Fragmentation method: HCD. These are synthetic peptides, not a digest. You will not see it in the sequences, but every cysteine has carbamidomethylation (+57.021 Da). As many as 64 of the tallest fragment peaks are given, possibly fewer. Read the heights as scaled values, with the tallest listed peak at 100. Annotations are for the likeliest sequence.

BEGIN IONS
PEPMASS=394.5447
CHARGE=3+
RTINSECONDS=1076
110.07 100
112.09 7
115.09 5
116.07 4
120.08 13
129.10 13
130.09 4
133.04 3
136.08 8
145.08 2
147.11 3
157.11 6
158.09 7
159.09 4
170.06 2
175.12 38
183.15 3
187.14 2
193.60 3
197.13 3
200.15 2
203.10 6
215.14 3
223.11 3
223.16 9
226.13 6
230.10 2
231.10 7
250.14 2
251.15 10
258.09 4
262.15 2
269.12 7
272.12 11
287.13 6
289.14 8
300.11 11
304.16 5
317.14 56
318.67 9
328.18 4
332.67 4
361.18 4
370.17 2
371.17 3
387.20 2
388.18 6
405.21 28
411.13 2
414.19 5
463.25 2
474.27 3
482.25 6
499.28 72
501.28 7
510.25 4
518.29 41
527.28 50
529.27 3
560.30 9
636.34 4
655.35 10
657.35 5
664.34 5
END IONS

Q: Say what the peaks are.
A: 110.07 (immonium H) | 499.28 (a4) | 317.14 (b2) | 527.28 (b4) | 518.29 (y4) | 175.12 (y1) | 405.21 (y3) | 300.11 (b2-NH3) | 655.35 (y5) | 251.15 (LH internal) | 223.16 (LH-CO internal) | 289.14 (a2) | 112.09 (immonium R-NH3) | 158.09 (y1-NH3) | 231.10 (TE internal) | 157.11 (y1-H2O) | 388.18 (y3-NH3) | 287.13 (y2-NH3) | 203.10 (TE-CO internal) | 414.19 (b3) | 664.34 (b5) | 304.16 (y2) | 328.18 (y5++) | 258.09 (CP internal) | 332.67 (b5++) | 636.34 (a5) | 510.25 (b4-NH3) | 371.17 (CPL internal) | 197.13 (LT-H2O internal) | 215.14 (LT internal) | 133.04 (immonium C(cam)) | 230.10 (CP-CO internal) | 187.14 (LT-CO internal) | 387.20 (y3-H2O)

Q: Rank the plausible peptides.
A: RCPLHLTER - very high, 99%

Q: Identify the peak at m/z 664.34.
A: m/z 664.34 is b5: the first 5 residues (RCPLH), charge 1+.